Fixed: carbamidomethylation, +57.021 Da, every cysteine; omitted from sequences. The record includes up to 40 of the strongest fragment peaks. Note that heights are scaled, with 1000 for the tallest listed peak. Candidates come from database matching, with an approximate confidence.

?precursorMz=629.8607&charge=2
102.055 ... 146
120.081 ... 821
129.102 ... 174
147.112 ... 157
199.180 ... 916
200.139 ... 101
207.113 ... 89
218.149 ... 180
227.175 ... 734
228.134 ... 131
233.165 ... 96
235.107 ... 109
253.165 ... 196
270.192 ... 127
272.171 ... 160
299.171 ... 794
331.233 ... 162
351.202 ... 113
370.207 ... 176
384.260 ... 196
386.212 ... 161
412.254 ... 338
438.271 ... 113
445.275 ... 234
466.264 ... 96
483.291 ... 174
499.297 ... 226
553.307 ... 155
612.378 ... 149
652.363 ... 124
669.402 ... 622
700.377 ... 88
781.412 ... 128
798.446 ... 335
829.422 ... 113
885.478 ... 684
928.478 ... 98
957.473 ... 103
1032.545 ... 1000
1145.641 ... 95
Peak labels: 272.171: y2+; 386.212: y3+; 499.297: y4+; 612.378: y5+; 669.402: y6+; 798.446: y7+; 885.478: y8+; 1032.545: y9+; 227.175: b2+; 781.412: y7-NH3+; 199.180: a2+; 200.139: IN-CO internal; 207.113: FS-CO internal; 228.134: IN internal; 235.107: FS internal; 438.271: LINP internal; 102.055: immonium E; 120.081: immonium F
Candidates:
  ILFSEGLINPR: almost certain, 99%
Molecular formula: C58H95N15O16 | Precursor error: -1.0 ppm | Intensity explained: 62% | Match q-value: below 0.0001 | Observed mass: 1257.707 Da

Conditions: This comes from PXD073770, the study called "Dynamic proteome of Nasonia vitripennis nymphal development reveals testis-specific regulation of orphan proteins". In terms of species, the sample is from Nasonia vitripennis. The enzyme used for digestion was trypsin. Acquisition was done on Q Exactive HF.